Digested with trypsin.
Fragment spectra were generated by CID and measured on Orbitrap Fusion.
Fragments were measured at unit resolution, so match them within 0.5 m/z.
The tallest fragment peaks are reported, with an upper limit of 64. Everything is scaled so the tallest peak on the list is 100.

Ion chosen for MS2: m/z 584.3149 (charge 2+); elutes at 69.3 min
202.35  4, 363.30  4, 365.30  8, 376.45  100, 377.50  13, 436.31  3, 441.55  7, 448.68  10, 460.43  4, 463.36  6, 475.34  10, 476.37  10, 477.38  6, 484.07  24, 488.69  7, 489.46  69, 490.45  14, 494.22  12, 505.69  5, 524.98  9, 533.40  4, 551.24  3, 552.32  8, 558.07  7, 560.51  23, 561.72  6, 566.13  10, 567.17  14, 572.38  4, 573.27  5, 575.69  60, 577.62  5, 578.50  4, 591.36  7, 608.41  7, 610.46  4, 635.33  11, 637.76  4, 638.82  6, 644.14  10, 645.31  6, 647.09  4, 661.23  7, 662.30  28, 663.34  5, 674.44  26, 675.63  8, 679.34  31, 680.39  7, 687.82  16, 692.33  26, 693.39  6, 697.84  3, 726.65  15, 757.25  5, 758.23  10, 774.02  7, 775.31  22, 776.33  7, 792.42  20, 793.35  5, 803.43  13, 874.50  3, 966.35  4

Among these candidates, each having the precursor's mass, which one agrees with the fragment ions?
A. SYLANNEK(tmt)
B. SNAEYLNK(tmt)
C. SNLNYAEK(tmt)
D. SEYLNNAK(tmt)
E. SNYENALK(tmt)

Option E, SNYENALK(tmt).

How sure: 99%
Marked peaks:
- b3, 365.30
- y1, 376.45
- y1 13C, 377.50
- y6++, 484.07
- y2, 489.46
- y2 13C, 490.45
- b4, 494.22
- y3, 560.51
- precursor-H2O++, 575.69
- b5-NH3, 591.36
- b5, 608.41
- b6-H2O, 661.23
- b6-NH3, 662.30
- b6-NH3 13C, 663.34
- y4, 674.44
- y4 13C, 675.63
- b6, 679.34
- b6 13C, 680.39
- b7-NH3, 775.31
- b7-NH3 13C, 776.33
- b7, 792.42
- b7 13C, 793.35
- y5, 803.43